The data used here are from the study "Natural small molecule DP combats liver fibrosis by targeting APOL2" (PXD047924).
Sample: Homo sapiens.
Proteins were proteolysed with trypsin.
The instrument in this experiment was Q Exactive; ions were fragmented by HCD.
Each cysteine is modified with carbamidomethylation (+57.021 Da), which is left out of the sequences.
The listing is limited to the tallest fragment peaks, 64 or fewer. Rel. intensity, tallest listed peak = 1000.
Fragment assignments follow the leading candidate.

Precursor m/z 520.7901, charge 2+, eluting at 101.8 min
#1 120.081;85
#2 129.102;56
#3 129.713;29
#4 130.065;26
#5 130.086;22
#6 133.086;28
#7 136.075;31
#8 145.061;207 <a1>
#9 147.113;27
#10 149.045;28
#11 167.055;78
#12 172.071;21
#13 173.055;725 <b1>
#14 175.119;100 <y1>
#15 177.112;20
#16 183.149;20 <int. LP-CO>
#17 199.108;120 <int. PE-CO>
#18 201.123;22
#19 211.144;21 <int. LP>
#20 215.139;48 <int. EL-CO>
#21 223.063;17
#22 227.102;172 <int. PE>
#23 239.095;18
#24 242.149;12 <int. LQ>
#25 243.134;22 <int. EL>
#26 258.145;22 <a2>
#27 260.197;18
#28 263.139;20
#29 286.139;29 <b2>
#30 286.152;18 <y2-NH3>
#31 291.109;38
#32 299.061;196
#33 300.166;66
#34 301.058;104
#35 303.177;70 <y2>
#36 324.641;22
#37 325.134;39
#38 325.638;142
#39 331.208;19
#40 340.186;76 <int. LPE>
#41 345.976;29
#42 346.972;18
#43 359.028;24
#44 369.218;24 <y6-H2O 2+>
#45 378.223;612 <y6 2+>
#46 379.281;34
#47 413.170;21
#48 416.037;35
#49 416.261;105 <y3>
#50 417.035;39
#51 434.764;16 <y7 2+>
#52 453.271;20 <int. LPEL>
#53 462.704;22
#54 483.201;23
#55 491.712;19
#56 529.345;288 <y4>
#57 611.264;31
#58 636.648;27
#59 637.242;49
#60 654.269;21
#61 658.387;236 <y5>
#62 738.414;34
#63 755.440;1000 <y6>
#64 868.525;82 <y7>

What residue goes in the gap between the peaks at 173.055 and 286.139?
Gap: 113.084 | Match: leucine or isoleucine (L/I) | Residue mass: 113.084

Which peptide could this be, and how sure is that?
* [Carbamyl]-ELPELLQR (high, 90%)

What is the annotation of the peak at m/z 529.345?
The ion observed at m/z 529.345 is y4. It represents the last 4 residues (LLQR), charge 1+.

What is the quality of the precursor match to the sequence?
The m/z should be 520.7904 in theory, so the error is -0.5 ppm.

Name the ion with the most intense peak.
m/z 755.440, ion y6, the last 6 residues (PELLQR), charge 1+.

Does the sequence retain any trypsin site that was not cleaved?
There are none.